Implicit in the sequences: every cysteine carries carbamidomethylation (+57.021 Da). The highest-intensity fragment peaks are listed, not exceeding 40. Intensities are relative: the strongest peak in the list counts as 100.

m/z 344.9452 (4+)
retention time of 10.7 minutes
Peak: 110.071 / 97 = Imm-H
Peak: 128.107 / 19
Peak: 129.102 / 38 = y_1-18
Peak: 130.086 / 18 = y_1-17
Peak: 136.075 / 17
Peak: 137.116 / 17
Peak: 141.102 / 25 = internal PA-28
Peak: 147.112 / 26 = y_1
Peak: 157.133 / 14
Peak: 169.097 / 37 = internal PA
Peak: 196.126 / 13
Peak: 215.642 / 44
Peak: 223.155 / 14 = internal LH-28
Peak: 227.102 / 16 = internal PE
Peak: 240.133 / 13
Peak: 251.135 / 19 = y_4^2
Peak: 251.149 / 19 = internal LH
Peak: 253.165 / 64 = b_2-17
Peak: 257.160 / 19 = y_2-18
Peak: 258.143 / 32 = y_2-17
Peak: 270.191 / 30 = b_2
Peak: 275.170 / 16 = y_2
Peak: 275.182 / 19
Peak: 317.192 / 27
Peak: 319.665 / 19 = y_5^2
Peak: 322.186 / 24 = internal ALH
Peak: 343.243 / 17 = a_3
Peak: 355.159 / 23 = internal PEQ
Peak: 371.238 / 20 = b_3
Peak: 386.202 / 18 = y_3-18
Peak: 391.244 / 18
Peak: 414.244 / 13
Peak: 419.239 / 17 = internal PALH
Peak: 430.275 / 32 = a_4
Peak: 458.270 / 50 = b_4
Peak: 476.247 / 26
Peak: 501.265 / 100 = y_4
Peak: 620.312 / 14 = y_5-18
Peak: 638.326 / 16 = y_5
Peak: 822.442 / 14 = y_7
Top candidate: LRTSPALHPEQK (prob. 99%)
Formula: C60H101N19O18 | Theoretical neutral mass: 1375.7572 Da | Explained intensity: 78% | Organism: Homo sapiens | Observed mass: 1375.752 Da | Order not fixed by the main ion series: L1-R2, A6-L7, P9-E10

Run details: The sample material stems from Homo sapiens. Protein cleavage by trypsin. How were the ions fragmented? By HCD.